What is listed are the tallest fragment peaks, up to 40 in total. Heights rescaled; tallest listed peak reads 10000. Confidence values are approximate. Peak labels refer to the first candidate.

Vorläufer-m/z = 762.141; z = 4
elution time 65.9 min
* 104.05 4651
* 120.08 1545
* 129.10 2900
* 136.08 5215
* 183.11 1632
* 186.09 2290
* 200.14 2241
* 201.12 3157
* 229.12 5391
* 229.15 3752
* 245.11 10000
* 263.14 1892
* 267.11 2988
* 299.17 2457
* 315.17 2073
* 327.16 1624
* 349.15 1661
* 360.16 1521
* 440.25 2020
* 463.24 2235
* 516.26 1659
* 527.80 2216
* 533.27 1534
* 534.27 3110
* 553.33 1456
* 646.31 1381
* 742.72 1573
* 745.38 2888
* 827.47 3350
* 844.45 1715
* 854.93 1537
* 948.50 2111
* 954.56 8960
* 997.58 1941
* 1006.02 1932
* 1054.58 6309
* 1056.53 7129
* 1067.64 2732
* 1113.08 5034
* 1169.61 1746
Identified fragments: immonium M 104.05 | y1-H2O 129.10 | immonium Y 136.08 | internal AN 186.09 | a2 201.12 | b2 229.12 | internal ANL 299.17 | internal YAN 349.15 | b3 360.16 | y9 2+ 527.80 | y5 646.31 | y6 745.38 | y7 844.45 | y14-NH3 2+ 854.93 | y16 2+ 948.50 | y17 2+ 1006.02 | y9 1054.58 | y18 2+ 1056.53 | y19 2+ 1113.08 | y20 2+ 1169.61
What it could be:
#1 LDMYANLLTDAVQHDYKPLVVNQEQK - 0.90
Calculated monoisotopic mass: 3044.5277 Da
Backbone bonds with an ion: 11 of 25
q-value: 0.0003
Protein: Beta-ureidopropionase (LOC116289666, A0A6P8HIQ9)

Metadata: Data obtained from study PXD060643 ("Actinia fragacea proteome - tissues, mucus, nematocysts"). The specimen is from Actinia fragacea. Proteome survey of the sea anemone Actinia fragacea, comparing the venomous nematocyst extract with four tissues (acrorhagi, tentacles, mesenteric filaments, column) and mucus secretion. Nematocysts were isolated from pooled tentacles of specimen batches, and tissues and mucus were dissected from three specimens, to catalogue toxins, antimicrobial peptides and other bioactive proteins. The digestion used trypsin. Instrument: Q Exactive HF.